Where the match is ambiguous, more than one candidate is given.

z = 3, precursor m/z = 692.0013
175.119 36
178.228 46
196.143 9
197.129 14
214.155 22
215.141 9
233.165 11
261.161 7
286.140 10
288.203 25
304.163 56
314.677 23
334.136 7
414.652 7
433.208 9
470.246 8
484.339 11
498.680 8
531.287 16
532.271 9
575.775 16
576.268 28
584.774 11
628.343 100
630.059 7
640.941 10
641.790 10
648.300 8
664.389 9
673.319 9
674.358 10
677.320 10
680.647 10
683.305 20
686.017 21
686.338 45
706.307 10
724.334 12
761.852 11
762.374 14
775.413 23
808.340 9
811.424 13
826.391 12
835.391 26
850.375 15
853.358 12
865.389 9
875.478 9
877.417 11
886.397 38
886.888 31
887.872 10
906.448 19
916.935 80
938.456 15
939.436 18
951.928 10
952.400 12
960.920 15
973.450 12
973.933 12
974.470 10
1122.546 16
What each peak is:
y1: 175.119
y2: 288.203
y5: 531.287
y6: 628.343
y6++: 314.677
y7: 775.413
y8: 906.448
y11++: 648.300
y13++: 761.852
y14++: 835.391
y15++: 916.935
y16++: 973.450
b9++: 584.774
y14-H2O++: 826.391
b6-NH3: 762.374
b9-H2O++: 575.775
b9-NH3++: 576.268
b10-NH3++: 641.790
a2: 214.155
Suggested sequence: QLYFNLHTEMFPGGELR and a sodium ion in place of a proton (+21.982 Da), position not fixed by the fragments
Probability correct: 90%
From protein: Uncharacterized protein (I4F81_000505, A0ACC3BJH0)
Protein positions: 129-145
Observed mass: 2072.982 Da

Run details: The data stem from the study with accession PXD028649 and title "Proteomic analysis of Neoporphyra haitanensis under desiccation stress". The specimen is from Pyropia haitanensis. The sample: material: thalli; treatment: desiccation to 5% relative water content. Digestion: trypsin. Spectra from Orbitrap Fusion Lumos, fragmentation method HCD.